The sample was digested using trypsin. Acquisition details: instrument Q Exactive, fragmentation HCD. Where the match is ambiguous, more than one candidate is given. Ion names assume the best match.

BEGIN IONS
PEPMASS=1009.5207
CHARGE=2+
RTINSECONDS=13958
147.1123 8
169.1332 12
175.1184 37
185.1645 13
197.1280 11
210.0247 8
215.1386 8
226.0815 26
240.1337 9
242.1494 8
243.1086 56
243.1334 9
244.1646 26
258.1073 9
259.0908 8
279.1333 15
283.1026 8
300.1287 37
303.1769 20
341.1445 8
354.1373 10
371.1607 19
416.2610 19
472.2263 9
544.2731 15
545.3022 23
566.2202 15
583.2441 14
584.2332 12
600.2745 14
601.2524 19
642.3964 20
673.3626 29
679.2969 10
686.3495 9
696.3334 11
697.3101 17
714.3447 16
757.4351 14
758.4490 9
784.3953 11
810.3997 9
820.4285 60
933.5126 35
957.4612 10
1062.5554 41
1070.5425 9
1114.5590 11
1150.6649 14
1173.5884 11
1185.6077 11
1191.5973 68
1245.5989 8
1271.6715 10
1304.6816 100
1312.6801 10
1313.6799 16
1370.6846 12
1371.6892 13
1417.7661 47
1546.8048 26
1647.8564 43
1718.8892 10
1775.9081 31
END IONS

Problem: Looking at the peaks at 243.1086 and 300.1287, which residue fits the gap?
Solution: Spacing 57.0201 -> glycine (G), residue mass 57.0215.

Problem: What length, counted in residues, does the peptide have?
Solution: 17 amino acid residues.

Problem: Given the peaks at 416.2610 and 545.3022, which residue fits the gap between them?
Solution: Measured gap 129.0412 versus residue mass 129.0426: a match to glutamate (E).

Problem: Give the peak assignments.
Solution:
175.1184	y1
303.1769	y2
416.2610	y3
545.3022	y4
673.3626	y5
820.4285	y6
933.5126	y7
1062.5554	y8
1191.5973	y9
1304.6816	y10
1417.7661	y11
1546.8048	y12
1647.8564	y13
1718.8892	y14
1775.9081	y15
243.1086	b2
300.1287	b3
601.2524	b6
714.3447	b7
1173.5884	y9-H2O
226.0815	b2-NH3
283.1026	b3-NH3
354.1373	b4-NH3
583.2441	b6-H2O
584.2332	b6-NH3
696.3334	b7-H2O
697.3101	b7-NH3
810.3997	b8-NH3
686.3495	a7
215.1386	internal EI-CO
242.1494	internal IQ
243.1334	internal EI
258.1073	internal QE
259.0908	internal EE

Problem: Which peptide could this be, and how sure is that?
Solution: NQGATEILEEIFQEIQR
Certainty: probable, 90%

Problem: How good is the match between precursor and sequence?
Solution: Using the theoretical m/z of 1009.5131, one obtains an error of +7.5 ppm.